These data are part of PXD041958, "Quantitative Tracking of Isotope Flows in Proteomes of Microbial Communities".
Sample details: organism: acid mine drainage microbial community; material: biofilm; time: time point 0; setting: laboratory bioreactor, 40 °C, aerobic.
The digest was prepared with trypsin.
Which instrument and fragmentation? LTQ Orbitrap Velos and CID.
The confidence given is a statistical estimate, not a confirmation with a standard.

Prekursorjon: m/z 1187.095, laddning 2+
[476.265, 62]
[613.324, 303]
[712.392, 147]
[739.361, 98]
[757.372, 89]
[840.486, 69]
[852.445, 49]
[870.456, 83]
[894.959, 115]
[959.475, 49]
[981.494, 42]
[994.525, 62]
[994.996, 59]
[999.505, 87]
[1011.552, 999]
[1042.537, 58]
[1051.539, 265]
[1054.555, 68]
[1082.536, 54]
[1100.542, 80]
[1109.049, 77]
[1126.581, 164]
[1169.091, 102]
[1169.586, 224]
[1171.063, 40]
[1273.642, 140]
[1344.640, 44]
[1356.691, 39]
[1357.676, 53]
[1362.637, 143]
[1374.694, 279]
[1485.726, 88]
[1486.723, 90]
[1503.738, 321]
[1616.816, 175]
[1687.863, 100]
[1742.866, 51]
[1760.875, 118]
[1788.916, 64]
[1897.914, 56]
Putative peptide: VGDIAETAIQ(+0.98)TFN(+0.98)GNKVHLGMR
Estimated confidence: 0.99
Elemental formula: C102H165N29O34S
Calculated monoisotopic mass: 2372.1794 Da
Explained intensity: 92%
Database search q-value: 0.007
Neutral mass: 2372.175 Da
Marked peaks:
- 1011.552: y9
- 1503.738: y13
- 613.324: y5
- 1374.694: y12
- 1051.539: y19++
- 1616.816: y14
- 1126.581: y10
- 712.392: y6
- 1362.637: b13
- 1273.642: y11
- 1760.875: b17
- 894.959: y16++
- 1687.863: y15
- 739.361: b8-H2O
- 1486.723: y13-NH3
- 757.372: b8
- 1485.726: y13-H2O
- 999.505: b10
- 870.456: b9
- 1100.542: b11
- 1109.049: y20++
- 840.486: y7
- 1788.916: y16
- 994.525: y9-NH3
- 476.265: y4
- 994.996: y18++
- 1042.537: y19-H2O++
- 1897.914: b18
- 1082.536: b11-H2O
- 1357.676: y12-NH3
- 1742.866: b17-H2O
- 959.475: y17++
- 852.445: b9-H2O
- 1344.640: b13-H2O
- 981.494: b10-H2O
- 1356.691: y12-H2O